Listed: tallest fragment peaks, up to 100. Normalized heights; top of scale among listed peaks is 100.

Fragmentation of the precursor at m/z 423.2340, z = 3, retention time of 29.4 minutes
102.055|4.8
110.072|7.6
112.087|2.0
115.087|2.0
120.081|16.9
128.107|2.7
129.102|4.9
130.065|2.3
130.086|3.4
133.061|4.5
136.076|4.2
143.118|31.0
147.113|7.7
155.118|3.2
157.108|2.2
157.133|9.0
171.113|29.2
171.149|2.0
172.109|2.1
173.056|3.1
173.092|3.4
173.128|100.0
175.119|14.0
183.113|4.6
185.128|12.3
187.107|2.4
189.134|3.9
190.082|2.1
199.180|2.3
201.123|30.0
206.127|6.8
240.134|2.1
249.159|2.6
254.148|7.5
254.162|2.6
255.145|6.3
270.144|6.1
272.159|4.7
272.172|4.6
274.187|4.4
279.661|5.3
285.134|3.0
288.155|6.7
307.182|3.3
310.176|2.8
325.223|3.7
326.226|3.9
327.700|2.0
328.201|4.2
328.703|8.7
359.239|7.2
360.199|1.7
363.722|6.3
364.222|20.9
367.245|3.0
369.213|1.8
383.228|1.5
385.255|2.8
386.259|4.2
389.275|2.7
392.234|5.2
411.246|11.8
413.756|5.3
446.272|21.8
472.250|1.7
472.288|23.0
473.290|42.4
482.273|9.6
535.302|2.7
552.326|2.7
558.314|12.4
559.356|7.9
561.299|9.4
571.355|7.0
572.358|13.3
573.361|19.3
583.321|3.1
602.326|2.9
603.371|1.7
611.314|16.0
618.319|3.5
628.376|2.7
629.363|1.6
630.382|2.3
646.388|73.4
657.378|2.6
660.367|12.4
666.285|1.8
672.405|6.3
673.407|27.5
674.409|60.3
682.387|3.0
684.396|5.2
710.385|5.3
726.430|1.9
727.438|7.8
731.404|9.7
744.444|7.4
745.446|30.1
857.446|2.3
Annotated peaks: y1 (175.119) | y2 (274.187) | y3 (411.246) | y3++ (206.127) | y4 (558.314) | y4++ (279.661) | y5 (657.378) | b2 (254.162) | b3 (367.245) | b4 (482.273) | b5 (611.314) | b6 (710.385) | b7 (857.446) | y1-H2O (157.108) | a5 (583.321) | a6 (682.387) | Imm-E (102.055) | Imm-H (110.072) | Imm-R-NH3 (112.087) | Imm-F (120.081)
Candidate: RPIDEVFHVR
Match probability: 90%
Competing matches: none
Molecular formula: C57H90N18O15
Calculated monoisotopic mass: 1266.6833 Da
Error: -2.5 ppm
Share of listed intensity explained: 14%
Cleavages seen: 8 of 9
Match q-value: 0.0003
Species: Mycobacterium tuberculosis
Observed mass: 1266.680 Da

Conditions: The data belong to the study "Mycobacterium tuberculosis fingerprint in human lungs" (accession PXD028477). The study covers Homo sapiens and Mycobacterium tuberculosis H37Rv. Recorded for this sample: material: exhaled breath condensate; extract: total protein, trypsin digest. The protease here was trypsin. Analysis was carried out on Q Exactive HF-X.